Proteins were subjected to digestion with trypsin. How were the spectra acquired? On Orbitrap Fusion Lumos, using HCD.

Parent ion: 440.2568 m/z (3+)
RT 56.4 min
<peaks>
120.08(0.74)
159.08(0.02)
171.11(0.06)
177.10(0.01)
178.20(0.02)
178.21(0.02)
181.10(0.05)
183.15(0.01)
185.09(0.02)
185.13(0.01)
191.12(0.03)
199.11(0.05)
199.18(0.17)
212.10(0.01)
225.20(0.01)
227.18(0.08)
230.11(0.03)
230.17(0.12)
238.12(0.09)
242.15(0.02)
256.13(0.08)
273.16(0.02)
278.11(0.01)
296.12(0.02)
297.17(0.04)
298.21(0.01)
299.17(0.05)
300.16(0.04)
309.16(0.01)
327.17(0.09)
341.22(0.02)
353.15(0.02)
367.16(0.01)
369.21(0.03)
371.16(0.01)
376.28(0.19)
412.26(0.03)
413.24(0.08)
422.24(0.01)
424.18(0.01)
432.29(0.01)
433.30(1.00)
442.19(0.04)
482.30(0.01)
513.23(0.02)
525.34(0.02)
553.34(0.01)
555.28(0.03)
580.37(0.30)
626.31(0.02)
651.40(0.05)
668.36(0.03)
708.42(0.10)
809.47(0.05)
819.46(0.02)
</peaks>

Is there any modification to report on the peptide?
Yes (a TMT 6/10/11-plex tag on K11).

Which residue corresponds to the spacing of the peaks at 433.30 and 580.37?
A gap of 147.07 fits phenylalanine (F), residue mass 147.07.

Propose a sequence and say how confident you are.
* LLADPTGAFGK(tmt): very strong

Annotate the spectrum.
m/z 433.30: y2
m/z 120.08: imm(F)
m/z 580.37: y3
m/z 376.28: y1
m/z 199.18: a2
m/z 230.17: cleaved tag
m/z 708.42: y5
m/z 238.12: internal PTG-H2O
m/z 327.17: internal PTGA
m/z 227.18: b2
m/z 256.13: internal PTG
m/z 413.24: b4
m/z 171.11: internal PT-CO
m/z 181.10: internal PT-H2O
m/z 809.47: y6
m/z 199.11: internal PT
m/z 651.40: y4
m/z 300.16: internal LAD
m/z 668.36: b7
m/z 230.11: internal TGA
m/z 159.08: internal TG
m/z 212.10: internal TGA-H2O
m/z 185.13: internal LA
m/z 298.21: b3
m/z 371.16: internal DPTG

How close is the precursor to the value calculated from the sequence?
The calculated value is m/z 440.2571, and the resulting error is -0.7 ppm.

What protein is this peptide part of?
Peroxiredoxin-5, mitochondrial (Prdx5, P99029), residues 145 to 155.

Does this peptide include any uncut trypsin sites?
Zero missed sites.